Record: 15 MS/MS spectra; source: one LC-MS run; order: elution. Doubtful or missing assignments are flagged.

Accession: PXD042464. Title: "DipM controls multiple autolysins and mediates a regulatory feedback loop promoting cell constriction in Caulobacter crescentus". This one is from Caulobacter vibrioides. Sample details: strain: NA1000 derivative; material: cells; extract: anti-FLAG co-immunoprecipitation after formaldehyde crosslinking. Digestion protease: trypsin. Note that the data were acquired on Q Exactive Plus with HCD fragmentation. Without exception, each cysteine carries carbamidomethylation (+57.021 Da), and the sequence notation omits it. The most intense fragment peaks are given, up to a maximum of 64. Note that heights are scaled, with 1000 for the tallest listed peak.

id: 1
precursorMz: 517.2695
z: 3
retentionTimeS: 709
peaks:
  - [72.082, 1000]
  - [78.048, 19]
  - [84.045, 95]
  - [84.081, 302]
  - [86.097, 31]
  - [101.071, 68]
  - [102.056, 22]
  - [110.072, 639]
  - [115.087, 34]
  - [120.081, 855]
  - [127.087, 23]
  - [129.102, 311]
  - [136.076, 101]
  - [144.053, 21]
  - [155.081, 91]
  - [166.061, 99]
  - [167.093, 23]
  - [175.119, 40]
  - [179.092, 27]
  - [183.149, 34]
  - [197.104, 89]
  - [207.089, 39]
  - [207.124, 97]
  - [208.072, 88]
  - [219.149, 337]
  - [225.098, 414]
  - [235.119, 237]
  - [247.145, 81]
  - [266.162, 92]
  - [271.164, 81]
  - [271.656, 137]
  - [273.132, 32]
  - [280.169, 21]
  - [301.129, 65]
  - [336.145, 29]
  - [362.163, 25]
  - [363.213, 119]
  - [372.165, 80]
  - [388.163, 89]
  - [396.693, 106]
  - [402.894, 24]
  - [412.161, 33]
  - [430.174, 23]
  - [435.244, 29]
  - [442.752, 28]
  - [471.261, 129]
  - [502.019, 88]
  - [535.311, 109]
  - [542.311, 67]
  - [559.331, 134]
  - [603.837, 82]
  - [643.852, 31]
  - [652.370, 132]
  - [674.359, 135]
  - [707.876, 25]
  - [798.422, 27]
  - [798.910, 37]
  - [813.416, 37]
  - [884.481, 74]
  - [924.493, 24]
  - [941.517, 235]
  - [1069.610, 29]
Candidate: unidentified

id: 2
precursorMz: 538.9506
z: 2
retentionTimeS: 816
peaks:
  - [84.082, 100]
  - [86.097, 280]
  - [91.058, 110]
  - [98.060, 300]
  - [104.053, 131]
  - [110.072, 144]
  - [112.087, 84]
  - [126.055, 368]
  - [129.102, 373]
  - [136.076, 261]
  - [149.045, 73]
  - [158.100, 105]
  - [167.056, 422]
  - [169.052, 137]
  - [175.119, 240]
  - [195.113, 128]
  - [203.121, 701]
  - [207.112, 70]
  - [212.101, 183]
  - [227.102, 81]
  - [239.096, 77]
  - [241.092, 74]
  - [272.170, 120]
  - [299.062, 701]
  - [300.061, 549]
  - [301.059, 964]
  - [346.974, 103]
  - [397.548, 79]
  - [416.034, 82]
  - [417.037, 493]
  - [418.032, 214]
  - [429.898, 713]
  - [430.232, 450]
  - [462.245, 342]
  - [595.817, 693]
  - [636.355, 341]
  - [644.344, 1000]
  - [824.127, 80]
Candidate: no peptide assigned

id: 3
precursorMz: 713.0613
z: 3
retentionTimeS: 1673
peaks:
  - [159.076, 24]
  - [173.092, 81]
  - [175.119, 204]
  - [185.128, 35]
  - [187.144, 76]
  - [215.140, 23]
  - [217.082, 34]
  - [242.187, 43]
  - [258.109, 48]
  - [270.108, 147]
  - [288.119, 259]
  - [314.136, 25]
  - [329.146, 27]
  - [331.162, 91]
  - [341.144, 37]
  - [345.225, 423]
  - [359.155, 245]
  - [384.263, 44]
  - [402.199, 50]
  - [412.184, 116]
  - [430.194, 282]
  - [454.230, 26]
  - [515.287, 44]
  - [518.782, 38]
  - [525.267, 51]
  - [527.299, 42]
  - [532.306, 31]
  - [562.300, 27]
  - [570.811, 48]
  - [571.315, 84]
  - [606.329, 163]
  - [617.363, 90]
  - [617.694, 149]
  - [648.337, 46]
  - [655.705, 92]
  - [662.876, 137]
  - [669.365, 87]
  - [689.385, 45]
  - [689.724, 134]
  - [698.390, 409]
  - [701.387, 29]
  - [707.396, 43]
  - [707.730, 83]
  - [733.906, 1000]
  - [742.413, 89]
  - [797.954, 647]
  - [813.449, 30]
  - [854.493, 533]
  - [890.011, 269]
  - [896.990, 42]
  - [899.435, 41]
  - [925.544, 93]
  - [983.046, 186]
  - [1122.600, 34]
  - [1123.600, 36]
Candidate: no peptide assigned

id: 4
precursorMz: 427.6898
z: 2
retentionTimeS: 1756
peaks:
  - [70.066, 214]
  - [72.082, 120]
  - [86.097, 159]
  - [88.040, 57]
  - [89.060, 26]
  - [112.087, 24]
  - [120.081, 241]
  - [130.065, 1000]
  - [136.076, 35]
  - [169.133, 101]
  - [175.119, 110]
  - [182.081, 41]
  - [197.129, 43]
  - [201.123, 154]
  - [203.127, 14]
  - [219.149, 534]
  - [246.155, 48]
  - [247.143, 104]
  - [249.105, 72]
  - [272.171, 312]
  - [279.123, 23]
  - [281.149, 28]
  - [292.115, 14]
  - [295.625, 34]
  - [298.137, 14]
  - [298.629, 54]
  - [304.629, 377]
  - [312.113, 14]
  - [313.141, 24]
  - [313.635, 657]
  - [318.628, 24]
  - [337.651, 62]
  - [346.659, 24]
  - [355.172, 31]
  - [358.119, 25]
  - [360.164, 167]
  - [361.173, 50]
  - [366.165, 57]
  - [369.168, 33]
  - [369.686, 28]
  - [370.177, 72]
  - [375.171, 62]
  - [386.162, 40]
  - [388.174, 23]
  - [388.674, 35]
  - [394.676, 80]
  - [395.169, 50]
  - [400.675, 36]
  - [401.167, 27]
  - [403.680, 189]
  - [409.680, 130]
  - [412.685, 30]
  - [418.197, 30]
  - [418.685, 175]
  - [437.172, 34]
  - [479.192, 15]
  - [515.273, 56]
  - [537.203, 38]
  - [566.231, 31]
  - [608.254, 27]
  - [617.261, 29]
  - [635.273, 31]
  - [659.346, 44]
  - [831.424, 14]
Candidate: unidentified

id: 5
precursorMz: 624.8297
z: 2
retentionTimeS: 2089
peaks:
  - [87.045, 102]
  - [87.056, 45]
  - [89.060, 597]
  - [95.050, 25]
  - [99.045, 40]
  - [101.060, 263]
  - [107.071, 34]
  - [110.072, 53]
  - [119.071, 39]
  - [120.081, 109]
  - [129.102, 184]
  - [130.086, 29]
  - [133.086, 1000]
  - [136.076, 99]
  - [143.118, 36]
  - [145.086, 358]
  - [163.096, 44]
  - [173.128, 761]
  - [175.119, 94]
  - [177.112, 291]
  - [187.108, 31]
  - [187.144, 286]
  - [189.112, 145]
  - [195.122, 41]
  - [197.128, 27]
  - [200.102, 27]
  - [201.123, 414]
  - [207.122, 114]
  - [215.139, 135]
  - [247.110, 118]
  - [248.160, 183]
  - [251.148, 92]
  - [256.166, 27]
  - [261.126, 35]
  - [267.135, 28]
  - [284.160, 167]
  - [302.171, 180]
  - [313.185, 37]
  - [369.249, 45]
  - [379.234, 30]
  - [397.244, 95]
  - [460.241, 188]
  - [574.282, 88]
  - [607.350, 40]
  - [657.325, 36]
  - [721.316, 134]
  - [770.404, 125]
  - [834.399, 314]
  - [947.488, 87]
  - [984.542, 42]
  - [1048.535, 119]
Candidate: no peptide assigned

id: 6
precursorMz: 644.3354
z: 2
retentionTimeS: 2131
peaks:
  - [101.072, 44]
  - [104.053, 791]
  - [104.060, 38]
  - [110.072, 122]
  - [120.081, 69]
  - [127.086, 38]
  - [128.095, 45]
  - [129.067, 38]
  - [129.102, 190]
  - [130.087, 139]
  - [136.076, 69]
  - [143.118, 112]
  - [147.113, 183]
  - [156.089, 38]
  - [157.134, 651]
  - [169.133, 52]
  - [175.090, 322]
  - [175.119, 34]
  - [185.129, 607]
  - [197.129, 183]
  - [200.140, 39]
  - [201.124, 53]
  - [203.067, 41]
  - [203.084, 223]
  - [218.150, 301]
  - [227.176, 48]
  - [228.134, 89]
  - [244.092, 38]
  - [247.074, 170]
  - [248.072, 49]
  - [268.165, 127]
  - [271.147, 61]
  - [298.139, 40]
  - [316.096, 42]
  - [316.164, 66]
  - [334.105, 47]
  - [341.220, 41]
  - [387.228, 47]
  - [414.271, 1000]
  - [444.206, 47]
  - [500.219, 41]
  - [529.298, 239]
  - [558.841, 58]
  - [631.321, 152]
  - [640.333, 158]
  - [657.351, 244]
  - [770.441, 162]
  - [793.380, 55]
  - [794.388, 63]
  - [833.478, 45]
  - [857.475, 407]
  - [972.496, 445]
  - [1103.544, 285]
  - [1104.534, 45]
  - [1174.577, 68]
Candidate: LAMPFRPGGGER - outside chance, 35%; something else - favoured, 65%
Ions assigned: y1 (175.119), y9 (972.496), y10 (1103.544), y11 (1174.577), b2 (185.129), a2 (157.134), internal GGE (244.092), imm(M) (104.053), imm(F) (120.081)

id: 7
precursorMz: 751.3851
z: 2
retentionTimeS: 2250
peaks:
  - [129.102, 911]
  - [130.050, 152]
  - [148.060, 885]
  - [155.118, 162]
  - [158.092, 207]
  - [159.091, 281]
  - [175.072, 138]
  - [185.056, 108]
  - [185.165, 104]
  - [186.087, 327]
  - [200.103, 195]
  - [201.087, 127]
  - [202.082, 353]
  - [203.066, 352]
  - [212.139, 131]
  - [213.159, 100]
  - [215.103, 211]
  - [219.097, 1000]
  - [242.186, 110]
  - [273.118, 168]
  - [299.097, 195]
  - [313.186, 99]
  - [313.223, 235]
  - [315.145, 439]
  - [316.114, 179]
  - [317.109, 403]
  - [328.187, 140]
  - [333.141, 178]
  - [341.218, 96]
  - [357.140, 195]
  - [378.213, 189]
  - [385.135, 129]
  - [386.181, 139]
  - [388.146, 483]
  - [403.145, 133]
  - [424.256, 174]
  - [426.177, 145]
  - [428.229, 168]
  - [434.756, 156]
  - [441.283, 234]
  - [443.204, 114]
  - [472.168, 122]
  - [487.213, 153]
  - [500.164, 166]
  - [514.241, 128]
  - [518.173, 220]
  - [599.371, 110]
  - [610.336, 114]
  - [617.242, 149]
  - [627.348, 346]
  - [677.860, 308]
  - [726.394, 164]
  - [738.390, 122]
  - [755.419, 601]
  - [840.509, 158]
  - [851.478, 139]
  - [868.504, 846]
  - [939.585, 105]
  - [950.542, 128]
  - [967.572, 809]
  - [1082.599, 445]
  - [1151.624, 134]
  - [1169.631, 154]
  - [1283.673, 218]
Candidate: no peptide assigned

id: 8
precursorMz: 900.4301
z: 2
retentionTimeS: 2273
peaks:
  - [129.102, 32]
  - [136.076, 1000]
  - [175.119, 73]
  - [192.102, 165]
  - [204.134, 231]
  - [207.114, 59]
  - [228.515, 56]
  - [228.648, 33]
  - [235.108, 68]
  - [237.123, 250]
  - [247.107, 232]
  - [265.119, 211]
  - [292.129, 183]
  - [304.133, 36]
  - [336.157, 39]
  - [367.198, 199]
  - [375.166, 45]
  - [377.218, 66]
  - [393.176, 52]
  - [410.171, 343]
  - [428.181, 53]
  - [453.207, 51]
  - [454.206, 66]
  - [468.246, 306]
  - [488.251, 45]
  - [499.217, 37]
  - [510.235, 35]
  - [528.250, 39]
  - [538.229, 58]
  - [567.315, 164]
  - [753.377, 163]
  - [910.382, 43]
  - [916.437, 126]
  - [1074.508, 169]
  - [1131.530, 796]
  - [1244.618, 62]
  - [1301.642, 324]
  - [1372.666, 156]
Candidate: not identified

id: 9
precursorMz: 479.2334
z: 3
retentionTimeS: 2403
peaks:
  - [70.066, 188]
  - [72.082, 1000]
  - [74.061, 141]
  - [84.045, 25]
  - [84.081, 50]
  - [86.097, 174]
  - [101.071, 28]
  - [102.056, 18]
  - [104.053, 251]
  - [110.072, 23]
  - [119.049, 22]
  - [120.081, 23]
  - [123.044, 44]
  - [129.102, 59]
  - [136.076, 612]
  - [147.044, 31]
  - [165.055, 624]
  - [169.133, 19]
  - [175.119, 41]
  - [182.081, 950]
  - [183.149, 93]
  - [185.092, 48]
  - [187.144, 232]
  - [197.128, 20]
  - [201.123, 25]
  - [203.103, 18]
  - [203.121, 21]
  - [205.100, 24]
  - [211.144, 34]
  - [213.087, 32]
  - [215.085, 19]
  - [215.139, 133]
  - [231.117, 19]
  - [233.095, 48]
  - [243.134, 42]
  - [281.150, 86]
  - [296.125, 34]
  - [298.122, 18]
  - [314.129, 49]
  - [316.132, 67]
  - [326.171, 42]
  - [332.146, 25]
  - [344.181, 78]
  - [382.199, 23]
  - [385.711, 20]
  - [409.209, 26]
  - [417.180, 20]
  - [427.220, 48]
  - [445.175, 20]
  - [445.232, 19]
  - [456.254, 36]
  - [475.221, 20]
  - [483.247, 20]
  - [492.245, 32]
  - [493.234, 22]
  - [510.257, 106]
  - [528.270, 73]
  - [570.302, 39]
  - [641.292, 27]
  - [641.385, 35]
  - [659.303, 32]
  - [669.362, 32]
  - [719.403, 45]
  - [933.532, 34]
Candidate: unidentified

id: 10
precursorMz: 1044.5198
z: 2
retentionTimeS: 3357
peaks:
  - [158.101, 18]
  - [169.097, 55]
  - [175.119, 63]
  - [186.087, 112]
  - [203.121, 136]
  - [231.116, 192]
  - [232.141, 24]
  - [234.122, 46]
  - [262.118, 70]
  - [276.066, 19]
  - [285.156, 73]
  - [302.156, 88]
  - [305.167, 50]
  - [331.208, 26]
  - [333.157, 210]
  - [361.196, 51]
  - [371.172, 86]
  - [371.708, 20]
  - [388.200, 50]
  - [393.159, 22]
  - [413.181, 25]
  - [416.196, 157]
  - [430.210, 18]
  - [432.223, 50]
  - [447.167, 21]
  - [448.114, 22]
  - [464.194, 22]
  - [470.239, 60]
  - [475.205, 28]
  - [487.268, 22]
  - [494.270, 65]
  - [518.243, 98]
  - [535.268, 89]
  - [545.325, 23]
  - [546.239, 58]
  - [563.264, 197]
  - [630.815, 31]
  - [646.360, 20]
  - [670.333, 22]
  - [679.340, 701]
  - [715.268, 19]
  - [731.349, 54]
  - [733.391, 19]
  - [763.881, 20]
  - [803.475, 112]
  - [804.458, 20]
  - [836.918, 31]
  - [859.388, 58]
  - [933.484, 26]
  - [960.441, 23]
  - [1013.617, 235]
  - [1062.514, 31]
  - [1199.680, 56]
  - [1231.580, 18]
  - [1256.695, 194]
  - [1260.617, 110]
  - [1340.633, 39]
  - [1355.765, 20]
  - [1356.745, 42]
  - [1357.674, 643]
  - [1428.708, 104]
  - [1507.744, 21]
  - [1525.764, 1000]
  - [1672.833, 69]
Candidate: VSVDCGDVGGEPLPLVYGVR - probable, 90%
Ions assigned: y1 (175.119), y3 (331.208), y4 (494.270), y7 (803.475), y9 (1013.617), y11 (1199.680), y12 (1256.695), y13 (1355.765), b2-H2O (169.097), b7-H2O (715.268)

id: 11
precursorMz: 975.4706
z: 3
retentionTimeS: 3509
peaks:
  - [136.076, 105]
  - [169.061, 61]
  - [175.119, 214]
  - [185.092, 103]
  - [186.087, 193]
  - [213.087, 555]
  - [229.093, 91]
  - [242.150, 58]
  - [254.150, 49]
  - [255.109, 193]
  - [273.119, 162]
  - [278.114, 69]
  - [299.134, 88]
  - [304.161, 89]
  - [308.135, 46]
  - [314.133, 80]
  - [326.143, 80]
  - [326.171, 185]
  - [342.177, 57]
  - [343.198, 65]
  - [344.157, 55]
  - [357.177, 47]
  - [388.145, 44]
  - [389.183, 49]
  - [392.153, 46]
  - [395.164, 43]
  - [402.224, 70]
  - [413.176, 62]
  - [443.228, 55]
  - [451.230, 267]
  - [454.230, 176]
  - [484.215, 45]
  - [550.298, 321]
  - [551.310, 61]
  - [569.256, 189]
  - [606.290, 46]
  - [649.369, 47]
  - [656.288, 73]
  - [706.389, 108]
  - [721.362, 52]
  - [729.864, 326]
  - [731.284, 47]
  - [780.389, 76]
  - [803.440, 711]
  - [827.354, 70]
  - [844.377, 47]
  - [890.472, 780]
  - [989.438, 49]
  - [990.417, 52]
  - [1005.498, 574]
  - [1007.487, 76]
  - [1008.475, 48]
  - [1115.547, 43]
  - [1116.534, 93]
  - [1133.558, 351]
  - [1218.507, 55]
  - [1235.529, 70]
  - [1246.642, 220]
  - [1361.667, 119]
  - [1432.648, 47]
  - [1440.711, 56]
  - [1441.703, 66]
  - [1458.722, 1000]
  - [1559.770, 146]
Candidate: no peptide assigned

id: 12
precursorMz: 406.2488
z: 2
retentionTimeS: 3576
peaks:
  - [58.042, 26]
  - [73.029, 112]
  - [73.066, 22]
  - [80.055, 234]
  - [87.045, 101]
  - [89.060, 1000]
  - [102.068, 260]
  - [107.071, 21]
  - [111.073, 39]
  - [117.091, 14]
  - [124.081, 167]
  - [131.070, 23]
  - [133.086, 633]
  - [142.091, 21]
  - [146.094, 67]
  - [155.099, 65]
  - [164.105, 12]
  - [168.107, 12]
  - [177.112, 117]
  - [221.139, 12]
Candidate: not identified

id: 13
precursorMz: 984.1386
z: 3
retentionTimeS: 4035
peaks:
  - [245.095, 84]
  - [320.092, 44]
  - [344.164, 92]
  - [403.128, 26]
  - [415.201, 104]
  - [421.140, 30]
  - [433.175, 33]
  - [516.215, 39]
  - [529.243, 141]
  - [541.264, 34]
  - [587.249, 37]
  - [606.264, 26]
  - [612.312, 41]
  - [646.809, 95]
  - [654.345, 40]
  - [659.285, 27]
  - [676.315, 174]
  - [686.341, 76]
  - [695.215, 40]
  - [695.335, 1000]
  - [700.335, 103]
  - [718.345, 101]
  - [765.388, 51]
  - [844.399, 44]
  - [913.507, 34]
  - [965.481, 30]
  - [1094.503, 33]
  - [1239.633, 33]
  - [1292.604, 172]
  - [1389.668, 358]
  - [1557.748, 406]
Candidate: unidentified

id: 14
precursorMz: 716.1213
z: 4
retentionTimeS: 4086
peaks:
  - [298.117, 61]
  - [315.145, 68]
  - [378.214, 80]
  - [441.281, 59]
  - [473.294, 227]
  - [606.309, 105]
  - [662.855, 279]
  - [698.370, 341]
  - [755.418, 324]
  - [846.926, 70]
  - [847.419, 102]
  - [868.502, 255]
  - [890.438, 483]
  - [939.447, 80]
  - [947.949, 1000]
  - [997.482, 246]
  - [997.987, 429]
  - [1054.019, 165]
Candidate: unidentified

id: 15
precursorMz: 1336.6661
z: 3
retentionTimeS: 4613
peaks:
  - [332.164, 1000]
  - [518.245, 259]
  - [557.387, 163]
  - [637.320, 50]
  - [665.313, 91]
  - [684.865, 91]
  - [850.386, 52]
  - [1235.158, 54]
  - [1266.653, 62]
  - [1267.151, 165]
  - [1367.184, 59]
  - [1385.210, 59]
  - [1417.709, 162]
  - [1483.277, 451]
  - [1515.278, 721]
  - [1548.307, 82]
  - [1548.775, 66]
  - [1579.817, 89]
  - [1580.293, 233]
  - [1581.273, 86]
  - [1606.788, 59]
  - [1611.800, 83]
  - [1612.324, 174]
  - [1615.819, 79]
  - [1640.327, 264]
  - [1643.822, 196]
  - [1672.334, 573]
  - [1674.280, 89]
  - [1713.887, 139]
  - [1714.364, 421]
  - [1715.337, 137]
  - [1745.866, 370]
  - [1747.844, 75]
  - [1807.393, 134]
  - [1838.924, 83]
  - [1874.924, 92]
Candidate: M(ox)IAWFGGAEPVTAEGAM(ox)ALASAYQAIGQNPQATDLIRR - uncertain, 60%; something else - uncertain, 40%
Ions assigned: y4 (557.387), y12++ (684.865), y24++ (1266.653), y29++ (1515.278), y30++ (1579.817), y32++ (1643.822), y33++ (1672.334), y34++ (1745.866), y35++ (1838.924), b3 (332.164), b4 (518.245), b5 (665.313), b8 (850.386), y29-CH4SO++ (1483.277), y31-NH3++ (1606.788), a5 (637.320), y24++ 13C (1267.151)